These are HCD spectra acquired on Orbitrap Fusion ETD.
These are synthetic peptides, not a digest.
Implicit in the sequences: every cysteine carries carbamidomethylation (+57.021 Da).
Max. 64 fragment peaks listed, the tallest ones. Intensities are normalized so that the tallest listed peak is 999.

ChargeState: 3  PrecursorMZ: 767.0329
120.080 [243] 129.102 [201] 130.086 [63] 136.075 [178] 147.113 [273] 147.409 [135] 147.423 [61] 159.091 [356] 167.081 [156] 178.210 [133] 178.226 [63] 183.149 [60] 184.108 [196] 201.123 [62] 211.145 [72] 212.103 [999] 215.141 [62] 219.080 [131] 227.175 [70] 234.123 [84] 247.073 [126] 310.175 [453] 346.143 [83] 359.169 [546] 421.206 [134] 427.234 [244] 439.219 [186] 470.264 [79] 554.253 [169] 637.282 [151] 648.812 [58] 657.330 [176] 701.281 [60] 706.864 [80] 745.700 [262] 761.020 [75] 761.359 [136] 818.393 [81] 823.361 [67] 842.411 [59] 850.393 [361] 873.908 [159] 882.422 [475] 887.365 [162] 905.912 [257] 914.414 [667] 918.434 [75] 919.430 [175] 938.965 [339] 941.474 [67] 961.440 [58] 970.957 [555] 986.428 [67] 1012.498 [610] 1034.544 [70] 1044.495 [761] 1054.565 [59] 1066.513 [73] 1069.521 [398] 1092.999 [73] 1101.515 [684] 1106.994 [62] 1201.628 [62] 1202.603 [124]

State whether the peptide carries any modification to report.
Yes, namely oxidation on M15.

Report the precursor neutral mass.
2298.077 Da, from (m/z − 1.00728) × 3.

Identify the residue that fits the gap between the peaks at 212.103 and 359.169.
That is a gap of 147.066, so it matches phenylalanine (F) (residue mass 147.068).

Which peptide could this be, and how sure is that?
PNFLQNTARAAEVWM[Oxidation]DEYK
Conf.: very high
Close rivals: none found

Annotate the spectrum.
  120.080 imm. F
  129.102 y1-H2O
  130.086 y1-NH3
  136.075 imm. Y
  147.113 y1
  159.091 imm. W
  184.108 a2
  212.103 b2
  310.175 y2
  359.169 b3
  421.206 y3-H2O
  439.219 y3
  554.253 y4
  637.282 y5-CH4SO
  648.812 b12-NH3^2+
  657.330 b12^2+
  701.281 y5
  706.864 b13^2+
  745.700 parent-CH4SO^3+
  761.020 parent-H2O^3+
  761.359 parent-NH3^3+
  818.393 y14-CH4SO^2+
  823.361 y6-CH4SO
  850.393 y14^2+
  882.422 y15-CH4SO^2+
  887.365 y6
  905.912 y15-NH3^2+
  914.414 y15^2+
  938.965 y16-CH4SO^2+
  970.957 y16^2+
  986.428 y7
  1012.498 y17-CH4SO^2+
  1044.495 y17^2+
  1069.521 y18-CH4SO^2+
  1092.999 y18-NH3^2+
  1101.515 y18^2+

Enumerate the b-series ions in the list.
b2, b3, b12 and b13.